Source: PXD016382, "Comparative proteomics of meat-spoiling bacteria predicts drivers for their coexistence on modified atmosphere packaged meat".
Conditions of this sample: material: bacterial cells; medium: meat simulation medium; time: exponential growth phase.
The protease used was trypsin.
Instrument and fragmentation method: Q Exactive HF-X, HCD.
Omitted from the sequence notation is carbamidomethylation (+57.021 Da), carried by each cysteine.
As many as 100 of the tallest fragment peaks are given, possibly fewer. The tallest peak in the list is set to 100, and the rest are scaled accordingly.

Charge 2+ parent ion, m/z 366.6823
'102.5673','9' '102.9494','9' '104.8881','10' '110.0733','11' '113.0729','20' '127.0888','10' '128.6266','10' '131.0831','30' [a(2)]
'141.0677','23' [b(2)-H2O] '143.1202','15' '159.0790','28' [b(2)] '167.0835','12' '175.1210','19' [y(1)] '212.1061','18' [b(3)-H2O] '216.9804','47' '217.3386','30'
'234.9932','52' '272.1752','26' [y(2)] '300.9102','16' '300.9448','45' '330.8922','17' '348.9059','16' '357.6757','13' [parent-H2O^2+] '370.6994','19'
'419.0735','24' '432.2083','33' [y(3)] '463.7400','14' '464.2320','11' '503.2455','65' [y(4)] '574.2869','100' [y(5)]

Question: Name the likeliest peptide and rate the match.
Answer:
- GTAACPR | near certain

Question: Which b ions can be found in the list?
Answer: b2.

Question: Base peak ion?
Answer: m/z 574.2869 = y(5); the last 5 residues (AACPR), charge 1+.

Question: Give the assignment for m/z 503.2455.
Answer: The m/z 503.2455 peak is y(4), meaning the last 4 residues (ACPR), charge 1+.